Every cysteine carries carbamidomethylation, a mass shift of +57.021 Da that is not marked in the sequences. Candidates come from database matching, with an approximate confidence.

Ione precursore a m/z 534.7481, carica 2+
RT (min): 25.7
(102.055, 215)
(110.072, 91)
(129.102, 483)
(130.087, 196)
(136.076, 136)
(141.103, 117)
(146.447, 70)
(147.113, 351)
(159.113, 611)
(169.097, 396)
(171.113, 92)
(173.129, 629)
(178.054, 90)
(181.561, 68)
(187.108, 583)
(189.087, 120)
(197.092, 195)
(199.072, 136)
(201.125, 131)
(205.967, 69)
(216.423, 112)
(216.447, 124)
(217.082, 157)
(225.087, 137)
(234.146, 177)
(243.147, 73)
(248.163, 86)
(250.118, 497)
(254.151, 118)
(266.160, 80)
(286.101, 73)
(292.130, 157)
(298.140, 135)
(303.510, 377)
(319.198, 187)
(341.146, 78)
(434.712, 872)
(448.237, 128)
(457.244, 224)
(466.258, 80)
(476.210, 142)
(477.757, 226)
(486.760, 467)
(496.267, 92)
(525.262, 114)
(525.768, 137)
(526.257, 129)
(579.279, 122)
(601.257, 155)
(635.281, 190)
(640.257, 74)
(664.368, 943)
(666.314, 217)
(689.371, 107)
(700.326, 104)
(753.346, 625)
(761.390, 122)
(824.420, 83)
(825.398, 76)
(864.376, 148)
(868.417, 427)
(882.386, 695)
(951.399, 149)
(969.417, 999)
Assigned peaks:
  147.11 y1 +K
  319.20 y3 +TA
  448.24 y4 +E
  579.28 y5 +M
  666.31 y6 +S
  753.35 y7 +S
  882.39 y8 +E
  969.42 y9 +S
  187.11 b2 +VS
  129.10 y1-H2O
  130.09 y1-NH3
  201.13 y2-NH3
  864.38 y8-H2O
  951.40 y9-H2O
  476.21 y9-H2O++
  169.10 b2-H2O
  298.14 b3-H2O
  159.11 a2
  102.06 immonium E
Top candidate: VSESSMETAK 99%
Modifications: none; Monoisotopic mass: 1067.4805 Da; Mass error: +1.1 ppm; Bond coverage: 8 of 9; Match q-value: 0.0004; Protein match: Methyl-accepting chemotaxis protein (KB449_17290, A0ABT6TKB3); Protein positions: 79-88

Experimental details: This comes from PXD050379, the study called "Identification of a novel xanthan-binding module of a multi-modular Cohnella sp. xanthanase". The sample analysed here came from Cohnella sp. The digesting enzyme was trypsin. The instrument in this experiment was Q Exactive HF; ions were fragmented by HCD.